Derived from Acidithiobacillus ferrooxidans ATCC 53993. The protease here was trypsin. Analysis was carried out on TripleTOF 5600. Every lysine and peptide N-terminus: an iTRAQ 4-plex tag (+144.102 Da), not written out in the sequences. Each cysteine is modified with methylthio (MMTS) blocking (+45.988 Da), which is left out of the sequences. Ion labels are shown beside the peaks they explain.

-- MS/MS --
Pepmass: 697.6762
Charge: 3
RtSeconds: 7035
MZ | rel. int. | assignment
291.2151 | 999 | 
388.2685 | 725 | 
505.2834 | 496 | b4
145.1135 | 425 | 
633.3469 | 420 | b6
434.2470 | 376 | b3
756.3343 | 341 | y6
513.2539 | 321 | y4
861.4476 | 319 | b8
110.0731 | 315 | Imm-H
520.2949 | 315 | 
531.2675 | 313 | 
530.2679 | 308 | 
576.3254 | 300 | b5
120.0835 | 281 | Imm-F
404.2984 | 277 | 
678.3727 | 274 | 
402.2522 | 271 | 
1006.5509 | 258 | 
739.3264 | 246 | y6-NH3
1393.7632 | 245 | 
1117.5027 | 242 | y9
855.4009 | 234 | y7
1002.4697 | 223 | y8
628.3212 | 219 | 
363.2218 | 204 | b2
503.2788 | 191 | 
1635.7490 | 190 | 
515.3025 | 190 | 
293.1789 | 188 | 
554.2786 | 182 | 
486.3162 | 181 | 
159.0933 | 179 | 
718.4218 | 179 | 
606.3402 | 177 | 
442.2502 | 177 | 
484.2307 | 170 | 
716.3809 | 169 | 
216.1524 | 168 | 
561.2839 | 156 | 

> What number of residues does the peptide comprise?
It contains 18 residues.

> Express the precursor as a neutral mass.
2090.007 Da, which is the difference m/z − 1.00728 multiplied by 3.

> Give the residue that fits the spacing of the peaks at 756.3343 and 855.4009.
Subtraction gives 99.0666, which matches the residue mass of valine (V) (99.0684).

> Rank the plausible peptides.
AFAAAGLDLDFVQDNHSR, 99%

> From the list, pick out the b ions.
b2, b3, b4, b5, b6 and b8.

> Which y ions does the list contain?
y4, y6, y7, y8 and y9.